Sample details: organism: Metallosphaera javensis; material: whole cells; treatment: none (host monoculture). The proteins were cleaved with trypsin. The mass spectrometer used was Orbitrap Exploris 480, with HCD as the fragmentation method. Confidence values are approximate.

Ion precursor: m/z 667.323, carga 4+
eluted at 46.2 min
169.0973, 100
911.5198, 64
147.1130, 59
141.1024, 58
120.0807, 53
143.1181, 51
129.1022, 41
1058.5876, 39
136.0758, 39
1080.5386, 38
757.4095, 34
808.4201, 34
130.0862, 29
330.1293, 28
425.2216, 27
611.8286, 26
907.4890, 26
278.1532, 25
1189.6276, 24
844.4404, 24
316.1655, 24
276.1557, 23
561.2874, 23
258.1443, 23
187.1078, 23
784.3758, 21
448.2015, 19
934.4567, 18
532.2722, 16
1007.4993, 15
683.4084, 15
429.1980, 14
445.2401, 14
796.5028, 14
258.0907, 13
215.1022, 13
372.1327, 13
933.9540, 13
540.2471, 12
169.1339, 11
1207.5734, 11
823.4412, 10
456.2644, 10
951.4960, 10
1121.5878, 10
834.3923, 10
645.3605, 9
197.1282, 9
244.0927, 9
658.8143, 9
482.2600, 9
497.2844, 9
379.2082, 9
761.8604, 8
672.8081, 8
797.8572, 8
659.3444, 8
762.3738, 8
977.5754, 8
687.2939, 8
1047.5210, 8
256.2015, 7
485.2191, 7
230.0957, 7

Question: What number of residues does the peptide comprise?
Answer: It contains 24 residues.

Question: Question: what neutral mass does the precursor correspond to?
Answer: 2665.263 Da. Working: subtract the proton mass 1.00728 from the m/z, then multiply by 4.

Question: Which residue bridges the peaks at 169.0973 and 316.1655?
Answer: The interval measures 147.0682 and matches phenylalanine (F), residue mass 147.0684.

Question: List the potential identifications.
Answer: PAFPC[Carbamidomethyl]NLSINHEAAHYSPVIGDEK, probability 99%

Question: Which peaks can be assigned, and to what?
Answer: y1+ = 147.11, y2+ = 276.16, y4+ = 448.20, y5+ = 561.29, y7+ = 757.41, y7++ = 379.21, y8+ = 844.44, y9+ = 1007.50, y17++ = 933.95, y19++ = 1047.52, y21+++ = 784.38, b2+ = 169.10, b3+ = 316.17, b6+ = 687.29, b14++ = 761.86, y1-H2O+ = 129.10, y1-NH3+ = 130.09, y2-H2O+ = 258.14, a2+ = 141.10, internal PV-CO = 169.13, internal PV = 197.13, internal PC[Carbamidomethyl]-CO = 230.10, internal PC[Carbamidomethyl] = 258.09, internal PC[Carbamidomethyl]N = 372.13, internal PVIGD = 482.26, internal PC[Carbamidomethyl]NL = 485.22, imm. F = 120.08, imm. Y = 136.08, y17++ M+1 = 934.46

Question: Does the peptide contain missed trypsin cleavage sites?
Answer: Missed cleavages: none.